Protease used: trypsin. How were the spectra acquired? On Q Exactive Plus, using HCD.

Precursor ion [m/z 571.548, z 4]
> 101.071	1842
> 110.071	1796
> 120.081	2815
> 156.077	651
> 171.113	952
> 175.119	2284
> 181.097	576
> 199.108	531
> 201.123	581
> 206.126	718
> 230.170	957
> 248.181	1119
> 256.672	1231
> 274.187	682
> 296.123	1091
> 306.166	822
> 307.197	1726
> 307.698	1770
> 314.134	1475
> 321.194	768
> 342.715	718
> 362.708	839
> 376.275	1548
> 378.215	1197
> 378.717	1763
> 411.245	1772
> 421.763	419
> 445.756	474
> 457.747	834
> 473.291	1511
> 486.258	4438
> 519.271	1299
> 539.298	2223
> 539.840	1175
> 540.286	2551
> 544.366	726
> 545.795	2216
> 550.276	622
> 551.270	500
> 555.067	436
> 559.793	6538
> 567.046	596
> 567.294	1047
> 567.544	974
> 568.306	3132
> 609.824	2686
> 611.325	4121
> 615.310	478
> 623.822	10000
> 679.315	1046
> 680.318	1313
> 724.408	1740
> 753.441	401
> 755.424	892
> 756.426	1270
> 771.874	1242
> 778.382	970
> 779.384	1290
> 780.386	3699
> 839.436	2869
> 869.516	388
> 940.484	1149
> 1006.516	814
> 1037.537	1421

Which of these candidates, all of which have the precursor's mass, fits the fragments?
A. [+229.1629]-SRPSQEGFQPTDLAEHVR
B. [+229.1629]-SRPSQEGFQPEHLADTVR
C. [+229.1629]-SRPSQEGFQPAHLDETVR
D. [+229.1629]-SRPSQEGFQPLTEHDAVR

Choose A, [+229.1629]-SRPSQEGFQPTDLAEHVR. Matched b and y ions: 18 for A, 9 for B, 9 for C and 9 for D.

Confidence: 0.99
Marked peaks:
m/z 623.822: b9²⁺
m/z 559.793: b8²⁺
m/z 486.258: b7²⁺
m/z 611.325: y5
m/z 780.386: b12²⁺
m/z 839.436: y7
m/z 120.081: immonium F
m/z 540.286: y4
m/z 175.119: y1
m/z 101.071: immonium Q
m/z 110.071: immonium H
m/z 411.245: y3
m/z 724.408: y6
m/z 314.134: internal PTD
m/z 1037.537: y9
m/z 519.271: y9²⁺
m/z 771.874: b12-NH3²⁺
m/z 940.484: y8
m/z 296.123: internal PTD-H2O
m/z 567.294: prec-NH3⁴⁺
m/z 567.544: prec-NH3⁴⁺ isotope
m/z 230.170: intact tag
m/z 171.113: internal PT-CO
m/z 362.708: y6²⁺
m/z 457.747: b6²⁺
m/z 306.166: y5²⁺
m/z 206.126: y3²⁺
m/z 274.187: y2
m/z 567.046: prec-H2O⁴⁺
m/z 181.097: internal PT-H2O
m/z 199.108: internal PT
m/z 615.310: b9-NH3²⁺